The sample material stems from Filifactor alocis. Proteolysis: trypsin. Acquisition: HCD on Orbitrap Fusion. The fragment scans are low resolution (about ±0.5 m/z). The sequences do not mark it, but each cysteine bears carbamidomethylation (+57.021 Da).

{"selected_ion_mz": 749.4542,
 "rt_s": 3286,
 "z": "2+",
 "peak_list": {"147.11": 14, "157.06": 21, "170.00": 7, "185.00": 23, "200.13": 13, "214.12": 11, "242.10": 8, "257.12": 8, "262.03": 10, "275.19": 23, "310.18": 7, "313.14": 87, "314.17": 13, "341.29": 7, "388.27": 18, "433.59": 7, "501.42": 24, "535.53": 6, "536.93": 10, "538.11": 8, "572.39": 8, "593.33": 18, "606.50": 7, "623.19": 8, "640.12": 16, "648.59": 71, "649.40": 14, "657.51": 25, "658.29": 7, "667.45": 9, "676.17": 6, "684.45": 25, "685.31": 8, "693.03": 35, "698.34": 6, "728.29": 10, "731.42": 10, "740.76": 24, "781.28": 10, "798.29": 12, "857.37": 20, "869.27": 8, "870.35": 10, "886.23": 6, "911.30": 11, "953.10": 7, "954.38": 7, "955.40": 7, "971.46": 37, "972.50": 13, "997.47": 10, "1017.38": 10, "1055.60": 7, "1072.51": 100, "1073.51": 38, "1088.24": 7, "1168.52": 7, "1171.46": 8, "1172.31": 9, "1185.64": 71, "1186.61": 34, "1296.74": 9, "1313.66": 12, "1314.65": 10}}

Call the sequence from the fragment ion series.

With a charge of 2+, the precursor at m/z 749.4542 amounts to 1496.894 Da as a neutral molecule.

In the y series, reading runs from the C-terminus and begins at water plus a proton (19.018):
y1 147.11: +128.09 = K/Q
y2 275.19: +128.08 = K/Q
y3 388.27: +113.08 = L/I
y4 501.42: +113.15 = L/I
y6 728.29: +226.87 = a gap that may be A + R, or K/Q + V, or L/I + N (this step gives no order)
y7 857.37: +129.08 = E
y8 971.46: +114.09 = N
y9 1072.51: +101.05 = T
y10 1185.64: +113.13 = L/I
y11 1313.66: +128.02 = K/Q
Gap between the last y ion and the whole peptide (MH+): 184.24 = a gap that may be A + L/I, or P + S (this step gives no order)

Stepping through the b ions from the N-terminus, beginning from a proton (1.007):
b2 185.00: +183.99 = a gap that may be A + L/I, or P + S (this step gives no order)
b3 313.14: +128.14 = K/Q
b ion 997.47: +684.33 = unidentified residues

The steps fix <gap 183.99>(K/Q)LTNE<gap 226.87>LL(K/Q)(K/Q), where a mass stands for residues that they leave open. L stands for leucine or isoleucine, which have the same mass.

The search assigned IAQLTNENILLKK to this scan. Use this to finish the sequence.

Gap 183.99 -> IA (184.121)
Gap 226.87 -> NI (227.127)
Total: 1496.893 Da calculated, 1496.894 Da from the precursor.

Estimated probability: 99%
Matched peaks:
147.11 → y1
157.06 → a2
185.00 → b2
257.12 → y2-H2O
275.19 → y2
313.14 → b3
388.27 → y3
501.42 → y4
536.93 → y9++
593.33 → y10++
623.19 → b6-H2O
648.59 → y11-H2O++
657.51 → y11++
693.03 → y12++
728.29 → y6
857.37 → y7
954.38 → y8-NH3
971.46 → y8
972.50 → y8 isotope
997.47 → b9
1055.60 → y9-NH3
1072.51 → y9
1073.51 → y9 isotope
1168.52 → y10-NH3
1185.64 → y10
1186.61 → y10 isotope
1296.74 → y11-NH3
1313.66 → y11
1314.65 → y11 isotope